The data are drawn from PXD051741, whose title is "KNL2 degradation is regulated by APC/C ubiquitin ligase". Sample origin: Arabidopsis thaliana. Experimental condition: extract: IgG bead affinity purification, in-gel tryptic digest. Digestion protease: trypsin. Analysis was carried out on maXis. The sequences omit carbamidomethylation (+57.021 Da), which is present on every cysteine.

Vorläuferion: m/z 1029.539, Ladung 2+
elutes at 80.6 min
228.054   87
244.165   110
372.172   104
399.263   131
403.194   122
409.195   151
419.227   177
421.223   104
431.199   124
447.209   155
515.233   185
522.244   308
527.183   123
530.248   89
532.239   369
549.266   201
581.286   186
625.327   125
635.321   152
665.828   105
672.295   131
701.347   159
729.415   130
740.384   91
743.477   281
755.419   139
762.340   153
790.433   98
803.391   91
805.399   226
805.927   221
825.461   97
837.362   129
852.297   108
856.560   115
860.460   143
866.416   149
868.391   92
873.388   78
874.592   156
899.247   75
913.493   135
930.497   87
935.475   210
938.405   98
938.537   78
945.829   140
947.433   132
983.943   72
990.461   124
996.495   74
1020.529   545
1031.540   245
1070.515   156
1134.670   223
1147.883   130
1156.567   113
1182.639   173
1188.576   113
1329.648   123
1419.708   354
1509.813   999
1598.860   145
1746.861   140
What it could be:
1. QVGYTPDYMFLLQTILR: good, 90%
Mods: none
Formula: C96H148N22O26S
Calculated monoisotopic mass: 2057.0656 Da
Explained intensity: 28%
Bond coverage: 5 of 16
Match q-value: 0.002
Measured neutral mass: 2057.063 Da
Interpreted peaks: b5-NH3 532.239 | b5 549.266 | y6 743.477 | y13^2 805.927 | y7 856.560 | p-H2O^2 1020.529 | y9 1134.670 | y12 1509.813